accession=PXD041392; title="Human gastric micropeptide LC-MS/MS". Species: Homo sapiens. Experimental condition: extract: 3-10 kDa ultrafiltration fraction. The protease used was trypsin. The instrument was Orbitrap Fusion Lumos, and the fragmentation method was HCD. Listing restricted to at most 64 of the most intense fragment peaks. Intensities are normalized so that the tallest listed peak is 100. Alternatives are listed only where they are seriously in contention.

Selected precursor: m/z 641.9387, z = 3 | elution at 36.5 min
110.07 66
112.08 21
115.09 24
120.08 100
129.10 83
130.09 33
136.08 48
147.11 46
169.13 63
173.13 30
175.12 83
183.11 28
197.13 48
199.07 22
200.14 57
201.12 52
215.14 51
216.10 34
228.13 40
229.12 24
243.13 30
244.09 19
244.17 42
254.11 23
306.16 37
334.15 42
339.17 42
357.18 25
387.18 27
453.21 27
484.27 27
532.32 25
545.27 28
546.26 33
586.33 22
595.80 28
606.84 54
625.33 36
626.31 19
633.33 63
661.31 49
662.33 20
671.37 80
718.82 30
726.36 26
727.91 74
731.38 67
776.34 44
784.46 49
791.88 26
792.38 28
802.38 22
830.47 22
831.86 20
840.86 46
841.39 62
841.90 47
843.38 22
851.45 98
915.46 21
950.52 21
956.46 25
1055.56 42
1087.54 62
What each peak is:
- 175.12: y1 +R
- 546.26: y8++
- 595.80: y9++ +V
- 661.31: y10++ +M
- 718.82: y11++ +D
- 776.34: y12++ +D
- 840.86: y13++ +E
- 244.09: b2 +NE
- 831.86: y13-H2O++
- 216.10: a2
Best match: NEEDDMVEMEEERLR (confidence 0.90)
Modified residues: none | Bond coverage: 7 of 14 | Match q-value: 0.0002 | Protein match: Nucleobindin-2 (NUCB2, P80303) | Location: 282-296 | Protein's organism: Homo sapiens | Observed mass: 1922.794 Da | Residues whose order the peaks leave open: N1-E2, E8-L14